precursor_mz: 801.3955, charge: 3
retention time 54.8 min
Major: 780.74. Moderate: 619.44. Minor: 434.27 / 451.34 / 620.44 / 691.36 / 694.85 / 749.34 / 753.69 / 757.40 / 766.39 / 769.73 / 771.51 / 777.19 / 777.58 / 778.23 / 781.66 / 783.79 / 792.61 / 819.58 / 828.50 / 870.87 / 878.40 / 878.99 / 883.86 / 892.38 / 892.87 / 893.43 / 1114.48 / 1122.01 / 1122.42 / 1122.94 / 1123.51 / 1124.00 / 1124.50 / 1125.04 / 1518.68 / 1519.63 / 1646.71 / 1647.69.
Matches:
1) (tmtpro)-ASNTC(cam)EMTFGDQHPAK(tmtpro)	0.90
Chemical formula: C89[13C]14H162N24[15N]4O33S2; Intensity explained: 19%; Backbone bonds with an ion: 4 of 15; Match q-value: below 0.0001; From protein: Broad-specificity linear acyl-CoA dehydrogenase FadE5 (KY5_4145c, A0A291QCH4); Location: 262-277; Organism: Streptomyces formicae
Annotation: 451.34: y1, 619.44: y3, 620.44: y3 iso1, 892.87: b13^2, 1518.68: b11, 1519.63: b11 iso1, 1646.71: b12

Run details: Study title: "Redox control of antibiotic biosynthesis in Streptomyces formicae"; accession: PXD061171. The sample is from Streptomyces formicae. Conditions of this sample: material: whole-cell biomass; medium: SFM agar; time: 5 days growth. The proteins underwent trypsin digestion. Acquired on Orbitrap Eclipse with CID. Fragment m/z values are accurate only to about 0.5.